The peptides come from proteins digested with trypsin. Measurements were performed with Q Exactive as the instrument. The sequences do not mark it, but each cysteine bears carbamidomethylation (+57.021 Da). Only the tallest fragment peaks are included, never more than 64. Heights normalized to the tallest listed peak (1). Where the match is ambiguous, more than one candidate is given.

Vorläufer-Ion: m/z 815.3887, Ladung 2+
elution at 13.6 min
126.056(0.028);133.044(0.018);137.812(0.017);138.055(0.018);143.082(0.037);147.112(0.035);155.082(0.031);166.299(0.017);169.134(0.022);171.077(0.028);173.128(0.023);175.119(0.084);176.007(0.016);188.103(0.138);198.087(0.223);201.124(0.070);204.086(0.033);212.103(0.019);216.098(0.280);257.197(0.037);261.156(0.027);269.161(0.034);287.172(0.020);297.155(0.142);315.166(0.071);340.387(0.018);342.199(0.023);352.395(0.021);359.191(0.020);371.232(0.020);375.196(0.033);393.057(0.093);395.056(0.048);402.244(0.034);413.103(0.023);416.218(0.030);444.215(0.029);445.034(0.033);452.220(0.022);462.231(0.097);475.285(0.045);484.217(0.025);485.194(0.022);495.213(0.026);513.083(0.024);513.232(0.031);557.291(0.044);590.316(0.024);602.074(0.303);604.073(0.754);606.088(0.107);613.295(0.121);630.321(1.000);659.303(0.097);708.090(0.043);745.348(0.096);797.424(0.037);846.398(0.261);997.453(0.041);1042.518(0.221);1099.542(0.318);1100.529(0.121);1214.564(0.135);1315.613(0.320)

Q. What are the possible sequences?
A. NTVTDGPVTDPASNNK (prob. 0.99)

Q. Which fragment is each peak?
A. 147.112 [y1], 155.082 [int. GP], 173.128 [int. TV-CO], 188.103 [a2], 198.087 [b2-H2O], 201.124 [int. TV], 216.098 [b2], 261.156 [y2], 287.172 [a3], 297.155 [b3-H2O], 315.166 [b3], 375.196 [y3], 416.218 [b4], 462.231 [y4], 484.217 [int. PASNN], 513.232 [b5-H2O], 613.295 [y6-NH3], 630.321 [y6], 745.348 [y7], 846.398 [y8], 1042.518 [y10], 1099.542 [y11], 1214.564 [y12], 1315.613 [y13]